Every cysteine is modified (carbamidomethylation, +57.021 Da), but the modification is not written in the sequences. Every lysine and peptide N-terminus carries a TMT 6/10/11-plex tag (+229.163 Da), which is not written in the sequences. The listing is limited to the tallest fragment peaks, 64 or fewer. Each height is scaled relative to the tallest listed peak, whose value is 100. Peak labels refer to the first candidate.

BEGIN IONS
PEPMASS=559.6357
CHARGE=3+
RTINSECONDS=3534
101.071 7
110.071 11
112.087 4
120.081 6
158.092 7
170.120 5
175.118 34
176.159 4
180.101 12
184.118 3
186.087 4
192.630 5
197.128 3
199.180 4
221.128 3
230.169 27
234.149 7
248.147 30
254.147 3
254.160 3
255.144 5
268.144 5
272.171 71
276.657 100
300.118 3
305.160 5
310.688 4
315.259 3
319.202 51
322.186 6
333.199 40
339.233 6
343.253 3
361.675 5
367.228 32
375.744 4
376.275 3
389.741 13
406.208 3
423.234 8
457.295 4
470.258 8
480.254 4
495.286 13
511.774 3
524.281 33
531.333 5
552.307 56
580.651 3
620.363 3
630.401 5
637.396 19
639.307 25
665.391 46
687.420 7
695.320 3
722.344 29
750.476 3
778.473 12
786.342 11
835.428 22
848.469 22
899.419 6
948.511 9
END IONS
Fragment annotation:
175.118	y1
322.186	y2
423.234	y3
524.281	y4
639.307	y5
786.342	y6
899.419	y7
367.228	b1
184.118	b1^2+
495.286	b2
248.147	b2^2+
552.307	b3
276.657	b3^2+
665.391	b4
333.199	b4^2+
778.473	b5
389.741	b5^2+
158.092	y1-NH3
305.160	y2-NH3
406.208	y3-NH3
722.344	y6-CH4SO
835.428	y7-CH4SO
948.511	y8-CH4SO
268.144	b3-NH3^2+
339.233	a1
637.396	a4
750.476	a5
186.087	internal QG
101.071	Q immonium
110.071	H immonium
112.087	R-NH3 immonium
120.081	F immonium
230.169	whole tag
Top hit: HQGLLLM(ox)DTTFR (confidence 99%)
PTMs: oxidation on M7 | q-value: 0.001 | Termini: one end was not made by the enzyme | Residues whose order the peaks leave open: none

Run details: Sample: Mus musculus. Sample conditions: material: CD4+ T cell blasts; extract: streptavidin affinity purification; mixed: p110δ-AviTag vs control pull-down, unstimulated vs TCR-stimulated. For digestion, trypsin was used. Instrument and fragmentation method: Q Exactive Plus, HCD.